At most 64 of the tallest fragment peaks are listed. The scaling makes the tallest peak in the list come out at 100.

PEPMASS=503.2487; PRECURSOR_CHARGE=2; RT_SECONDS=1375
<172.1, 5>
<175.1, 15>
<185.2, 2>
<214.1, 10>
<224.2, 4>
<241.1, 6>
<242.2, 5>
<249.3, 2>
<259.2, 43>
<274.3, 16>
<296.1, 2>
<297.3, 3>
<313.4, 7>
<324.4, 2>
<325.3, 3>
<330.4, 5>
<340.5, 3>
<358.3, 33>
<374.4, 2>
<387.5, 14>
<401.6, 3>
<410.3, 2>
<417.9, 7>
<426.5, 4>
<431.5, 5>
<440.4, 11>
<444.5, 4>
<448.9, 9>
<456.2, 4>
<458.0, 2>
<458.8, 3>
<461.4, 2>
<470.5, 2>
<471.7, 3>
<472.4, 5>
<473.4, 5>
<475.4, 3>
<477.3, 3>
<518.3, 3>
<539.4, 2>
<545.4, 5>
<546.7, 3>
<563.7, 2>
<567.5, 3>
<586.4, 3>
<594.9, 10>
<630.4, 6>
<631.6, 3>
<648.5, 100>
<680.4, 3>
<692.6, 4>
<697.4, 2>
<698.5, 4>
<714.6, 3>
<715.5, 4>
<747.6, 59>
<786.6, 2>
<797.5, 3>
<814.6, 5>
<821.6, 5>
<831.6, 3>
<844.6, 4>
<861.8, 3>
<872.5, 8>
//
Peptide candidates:
* (cam)-SNVC(cam)TLVR, probability 80%
* something unlisted, probability 20%
Fragment annotation:
175.1  y1
274.3  y2
387.5  y3
648.5  y5
747.6  y6
259.2  b2
358.3  b3
518.3  b4
831.6  b7
470.5  y4-H2O
630.4  y5-H2O
241.1  b2-H2O
715.5  b6-NH3
814.6  b7-NH3
330.4  a3
631.6  y5-H2O isotope

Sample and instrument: Biological source: Homo sapiens. Experimental condition: material: cerebrospinal fluid; clinical group: pneumococcal meningitis; time: hospital admission, before antibiotics. Proteolysis was carried out with trypsin. Fragmentation: CID; instrument: LTQ Orbitrap. Fragments were measured at unit resolution, so match them within 0.5 m/z.